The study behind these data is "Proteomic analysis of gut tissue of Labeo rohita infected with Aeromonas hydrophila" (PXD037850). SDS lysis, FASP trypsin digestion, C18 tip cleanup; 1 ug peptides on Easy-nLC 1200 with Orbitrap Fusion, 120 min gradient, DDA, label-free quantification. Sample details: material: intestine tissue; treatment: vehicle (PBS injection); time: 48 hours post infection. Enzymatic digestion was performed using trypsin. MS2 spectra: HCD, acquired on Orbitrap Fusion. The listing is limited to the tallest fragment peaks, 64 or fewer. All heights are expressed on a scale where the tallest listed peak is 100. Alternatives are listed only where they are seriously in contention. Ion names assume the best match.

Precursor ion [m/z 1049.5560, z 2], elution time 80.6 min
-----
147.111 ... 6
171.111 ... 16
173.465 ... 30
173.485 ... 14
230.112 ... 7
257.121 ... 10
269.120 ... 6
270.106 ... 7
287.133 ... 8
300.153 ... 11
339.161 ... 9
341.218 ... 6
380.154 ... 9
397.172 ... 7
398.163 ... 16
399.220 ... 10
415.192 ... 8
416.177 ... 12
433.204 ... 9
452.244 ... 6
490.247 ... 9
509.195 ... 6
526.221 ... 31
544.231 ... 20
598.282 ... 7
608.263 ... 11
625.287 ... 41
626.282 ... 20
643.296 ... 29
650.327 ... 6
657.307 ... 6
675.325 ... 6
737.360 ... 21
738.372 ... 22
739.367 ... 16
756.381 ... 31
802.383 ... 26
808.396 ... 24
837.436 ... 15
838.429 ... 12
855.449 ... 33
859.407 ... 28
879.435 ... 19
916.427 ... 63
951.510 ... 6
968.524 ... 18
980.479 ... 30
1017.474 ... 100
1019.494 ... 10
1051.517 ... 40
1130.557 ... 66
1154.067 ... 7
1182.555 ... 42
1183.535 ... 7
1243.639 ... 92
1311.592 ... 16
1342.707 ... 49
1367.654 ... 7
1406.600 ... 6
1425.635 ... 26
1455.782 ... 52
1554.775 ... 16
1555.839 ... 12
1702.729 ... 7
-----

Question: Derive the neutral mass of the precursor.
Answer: 2097.097 Da, the result of (m/z minus 1.00728) times 2.

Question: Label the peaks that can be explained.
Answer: 147.111 y1 +K, 490.247 y4 +DEV, 802.383 y7 +PSQ, 859.407 y8 +G, 916.427 y9 +G, 1017.474 y10 +T, 1130.557 y11 +I, 1243.639 y12 +L, 1342.707 y13 +V, 1455.782 y14 +L, 416.177 b4, 544.231 b5 +Q, 643.296 b6 +V, 756.381 b7 +L, 855.449 b8 +V, 968.524 b9 +L, 270.106 b3-H2O, 398.163 b4-H2O, 526.221 b5-H2O, 625.287 b6-H2O, 738.372 b7-H2O, 837.436 b8-H2O, 838.429 b8-NH3, 951.510 b9-NH3, 230.112 int TQ, 257.121 int QQ, 269.120 int GTQ-H2O, 287.133 int GTQ, 415.192 int GTQQ

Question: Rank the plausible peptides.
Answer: EGTQQVLVLITGGPSQDEVK
Match confidence: 0.99

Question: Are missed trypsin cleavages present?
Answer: No missed cleavages.